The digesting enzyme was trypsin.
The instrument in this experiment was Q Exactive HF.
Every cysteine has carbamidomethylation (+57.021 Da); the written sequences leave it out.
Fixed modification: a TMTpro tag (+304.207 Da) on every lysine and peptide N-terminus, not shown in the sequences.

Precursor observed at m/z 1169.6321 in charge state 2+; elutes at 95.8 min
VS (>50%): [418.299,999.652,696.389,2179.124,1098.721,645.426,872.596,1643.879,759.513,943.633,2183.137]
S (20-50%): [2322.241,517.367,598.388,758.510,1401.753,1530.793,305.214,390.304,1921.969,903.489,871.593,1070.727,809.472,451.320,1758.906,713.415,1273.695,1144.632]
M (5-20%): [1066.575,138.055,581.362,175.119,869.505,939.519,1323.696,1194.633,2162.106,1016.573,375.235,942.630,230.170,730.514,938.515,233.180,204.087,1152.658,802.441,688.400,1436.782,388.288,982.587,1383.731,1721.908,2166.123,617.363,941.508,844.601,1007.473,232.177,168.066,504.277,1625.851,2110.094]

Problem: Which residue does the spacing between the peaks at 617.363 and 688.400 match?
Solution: Delta = 71.037; match: alanine (A) (residue mass 71.037).

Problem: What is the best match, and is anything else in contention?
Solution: {"LYDIEQQQITNALESIR": 0.99}

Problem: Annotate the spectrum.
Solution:
  175.12 y1+ +R
  375.24 y3+ +SI
  504.28 y4+ +E
  617.36 y5+ +L
  688.40 y6+ +A
  802.44 y7+ +N
  903.49 y8+ +T
  1016.57 y9+ +I
  1144.63 y10+ +Q
  418.30 b1+ +L
  581.36 b2+ +Y
  696.39 b3+ +D
  809.47 b4+ +I
  938.52 b5+ +E
  1066.58 b6+ +Q
  1194.63 b7+ +Q
  1721.91 b12+
  1383.73 y12-NH3+
  1625.85 y14-NH3+
  390.30 a1+
  305.21 whole tag

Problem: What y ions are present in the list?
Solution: y1, y3, y4, y5, y6, y7, y8, y9 and y10.

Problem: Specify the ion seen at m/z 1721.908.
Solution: Ion: b12+. m/z: 1721.908. Corresponds to the first 12 residues (LYDIEQQQITNA), charge 1+.

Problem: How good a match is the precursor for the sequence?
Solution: With a calculated m/z of 1169.6323, the error comes to -0.2 ppm.

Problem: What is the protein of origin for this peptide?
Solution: Lambda-crystallin homolog (Cryl1, Q811X6), residues 34 to 50.